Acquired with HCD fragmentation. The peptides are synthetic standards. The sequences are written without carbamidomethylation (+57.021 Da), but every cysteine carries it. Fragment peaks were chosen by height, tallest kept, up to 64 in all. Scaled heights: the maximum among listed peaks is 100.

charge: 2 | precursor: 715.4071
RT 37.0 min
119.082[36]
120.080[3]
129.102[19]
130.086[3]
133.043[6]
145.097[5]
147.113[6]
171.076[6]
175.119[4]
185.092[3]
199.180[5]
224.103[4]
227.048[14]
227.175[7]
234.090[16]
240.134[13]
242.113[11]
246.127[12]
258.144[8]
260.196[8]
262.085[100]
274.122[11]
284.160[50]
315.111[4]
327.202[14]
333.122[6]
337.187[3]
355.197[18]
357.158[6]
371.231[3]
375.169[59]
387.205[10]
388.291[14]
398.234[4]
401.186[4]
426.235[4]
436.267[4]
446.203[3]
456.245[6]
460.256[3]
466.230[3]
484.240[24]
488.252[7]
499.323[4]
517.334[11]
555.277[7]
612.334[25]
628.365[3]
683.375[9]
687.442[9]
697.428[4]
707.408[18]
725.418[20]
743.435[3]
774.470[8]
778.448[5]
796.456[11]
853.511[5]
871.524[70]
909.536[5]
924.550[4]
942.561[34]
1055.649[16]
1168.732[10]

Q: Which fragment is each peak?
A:
147.113,y1 +K
260.196,y2 +L
388.291,y3 +K
517.334,y4 +E
687.442,y6 +GL
774.470,y7 +S
871.524,y8 +P
436.267,y8(2+)
942.561,y9 +A
1055.649,y10 +L
1168.732,y11 +L
262.085,b2 +TC
375.169,b3 +L
488.252,b4 +L
129.102,y1-H2O
130.086,y1-NH3
499.323,y4-H2O
853.511,y8-H2O
924.550,y9-H2O
357.158,b3-H2O
234.090,a2
460.256,a4
185.092,int(PS)
199.180,int(LL-CO)
224.103,int(PSG-H2O)
227.175,int(LL)
240.134,int(EK-H2O)
242.113,int(PSG)
246.127,int(CL-CO)
258.144,int(EK)
274.122,int(CL)
355.197,int(PSGL)
371.231,int(LEK)
387.205,int(CLL)
484.240,int(PSGLE)
612.334,int(PSGLEK)
133.043,imm C(cam)

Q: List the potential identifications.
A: TCLLAPSGLEKLK
Probability: 99%

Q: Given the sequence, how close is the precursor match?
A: The theoretical value, m/z 715.4078, yields a relative error of -1.0 ppm.

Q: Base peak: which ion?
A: What appears at m/z 262.085 is b2, namely the first 2 residues (TC), charge 1+.